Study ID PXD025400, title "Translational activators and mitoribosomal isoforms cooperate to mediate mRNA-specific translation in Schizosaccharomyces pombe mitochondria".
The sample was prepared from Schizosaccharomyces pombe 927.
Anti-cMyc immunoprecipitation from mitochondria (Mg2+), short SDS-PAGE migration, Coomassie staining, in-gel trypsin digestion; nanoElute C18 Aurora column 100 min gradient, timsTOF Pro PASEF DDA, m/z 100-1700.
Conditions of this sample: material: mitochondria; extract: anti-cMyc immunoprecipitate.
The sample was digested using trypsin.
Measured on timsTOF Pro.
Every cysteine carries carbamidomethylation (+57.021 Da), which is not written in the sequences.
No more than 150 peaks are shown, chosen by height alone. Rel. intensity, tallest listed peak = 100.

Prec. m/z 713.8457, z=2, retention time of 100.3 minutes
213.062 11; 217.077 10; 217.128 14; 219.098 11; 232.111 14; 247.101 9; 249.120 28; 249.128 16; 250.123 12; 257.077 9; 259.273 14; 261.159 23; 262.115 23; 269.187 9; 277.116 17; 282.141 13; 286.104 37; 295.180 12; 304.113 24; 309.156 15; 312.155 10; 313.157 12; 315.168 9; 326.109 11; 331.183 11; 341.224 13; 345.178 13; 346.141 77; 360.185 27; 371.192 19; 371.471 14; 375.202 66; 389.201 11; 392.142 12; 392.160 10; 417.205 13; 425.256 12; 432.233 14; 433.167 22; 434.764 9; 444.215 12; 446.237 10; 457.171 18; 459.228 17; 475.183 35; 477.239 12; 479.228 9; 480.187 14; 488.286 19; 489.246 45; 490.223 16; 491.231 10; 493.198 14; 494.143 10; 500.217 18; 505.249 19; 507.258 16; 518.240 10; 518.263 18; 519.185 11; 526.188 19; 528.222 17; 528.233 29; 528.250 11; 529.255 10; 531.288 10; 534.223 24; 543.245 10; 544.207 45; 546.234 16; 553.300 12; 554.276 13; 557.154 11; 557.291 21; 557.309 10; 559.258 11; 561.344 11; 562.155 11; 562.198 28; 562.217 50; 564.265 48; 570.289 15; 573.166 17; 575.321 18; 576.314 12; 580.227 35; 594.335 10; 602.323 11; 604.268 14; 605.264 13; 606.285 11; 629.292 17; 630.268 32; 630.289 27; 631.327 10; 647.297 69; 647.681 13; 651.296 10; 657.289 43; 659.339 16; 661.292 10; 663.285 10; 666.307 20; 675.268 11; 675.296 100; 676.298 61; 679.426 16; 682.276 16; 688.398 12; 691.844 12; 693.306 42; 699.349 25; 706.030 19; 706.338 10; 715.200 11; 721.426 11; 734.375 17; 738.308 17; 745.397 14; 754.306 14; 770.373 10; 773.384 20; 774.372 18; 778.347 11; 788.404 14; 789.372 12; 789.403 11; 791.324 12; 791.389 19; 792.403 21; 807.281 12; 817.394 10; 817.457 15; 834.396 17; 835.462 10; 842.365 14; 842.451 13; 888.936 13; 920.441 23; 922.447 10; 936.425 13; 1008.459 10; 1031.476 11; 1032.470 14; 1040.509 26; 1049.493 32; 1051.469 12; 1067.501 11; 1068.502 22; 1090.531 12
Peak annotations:
y2	247.10
y3	360.19
y4	507.26
y6	734.38
b2	277.12
b4	493.20
b5	580.23
b6	693.31
b8	920.44
b9	1067.50
y4-H2O	489.25
y4-NH3	490.22
y5-NH3	604.27
b3-H2O	346.14
b4-H2O	475.18
b5-H2O	562.22
b6-H2O	675.30
b9-H2O	1049.49
a2	249.12
int. SES-H2O	286.10
int. SES	304.11
int. INF	375.20
int. IINF	488.29
y4-NH3 iso1	491.23
b6-H2O iso1	676.30
Interpretation: EFSESIINFLNN [99%]
Elemental formula: C64H95N15O22
Explained intensity: 30%
Backbone bonds with an ion: 7 of 11
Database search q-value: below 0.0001
Protein match: Abhydrolase domain-containing protein C22H12.03 (SPAC22H12.03, O94437)
Protein's organism: Schizosaccharomyces pombe
Measured neutral mass: 1425.677 Da